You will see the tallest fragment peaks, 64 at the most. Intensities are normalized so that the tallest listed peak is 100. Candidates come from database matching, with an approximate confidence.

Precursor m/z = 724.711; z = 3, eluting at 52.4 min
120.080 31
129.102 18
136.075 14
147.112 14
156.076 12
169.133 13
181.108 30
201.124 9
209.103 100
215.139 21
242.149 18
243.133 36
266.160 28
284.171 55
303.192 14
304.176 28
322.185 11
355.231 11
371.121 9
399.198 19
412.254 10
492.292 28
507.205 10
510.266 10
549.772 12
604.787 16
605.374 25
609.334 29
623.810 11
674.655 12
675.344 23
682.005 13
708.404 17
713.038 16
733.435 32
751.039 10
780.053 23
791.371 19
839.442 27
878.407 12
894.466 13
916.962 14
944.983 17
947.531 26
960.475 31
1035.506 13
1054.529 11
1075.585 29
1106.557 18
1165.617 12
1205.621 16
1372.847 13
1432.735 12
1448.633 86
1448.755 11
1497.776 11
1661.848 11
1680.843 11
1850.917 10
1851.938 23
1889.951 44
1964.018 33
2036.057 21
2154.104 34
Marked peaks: y1 (147.112) | y2 (284.171) | y3 (399.198) | y5 (675.344) | y8 (960.475) | y14 (1680.843) | y17 (1964.018) | b2 (209.103) | b3 (322.185) | b5 (492.292) | b6 (605.374) | b6^2 (303.192) | b7 (733.435) | b9 (947.531) | b10 (1075.585) | b14 (1497.776) | b17^2 (944.983) | y1-H2O (129.102) | y2-H2O (266.160) | y10-NH3^2 (604.787) | y16-H2O^2 (916.962) | b3-H2O (304.176) | a2 (181.108) | LQ internal (242.149) | LLQ internal (355.231) | GLLQ internal (412.254) | DYID internal (507.205) | immonium Y (136.075)
What it could be:
1) HALGLLQVDQHGLDYIDHK, 0.99
Formula: C97H150N28O29; Share of listed intensity explained: 49%; Backbone bonds with an ion: 12 of 18; From protein: Holliday junction branch migration complex subunit RuvB (ruvB, P66757); Position in protein: 247-265; Species: Staphylococcus aureus; Measured neutral mass: 2171.111 Da; Order taken from the database: H1-A2, G4-L5, V8-D9, G12-D14, Y15-I16

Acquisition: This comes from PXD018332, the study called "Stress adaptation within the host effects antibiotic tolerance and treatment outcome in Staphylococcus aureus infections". Sample organism: Staphylococcus aureus. Conditions of this sample: extract: insoluble protein fraction, trypsin digest. Proteins were digested with trypsin. Acquisition instrument: Q Exactive.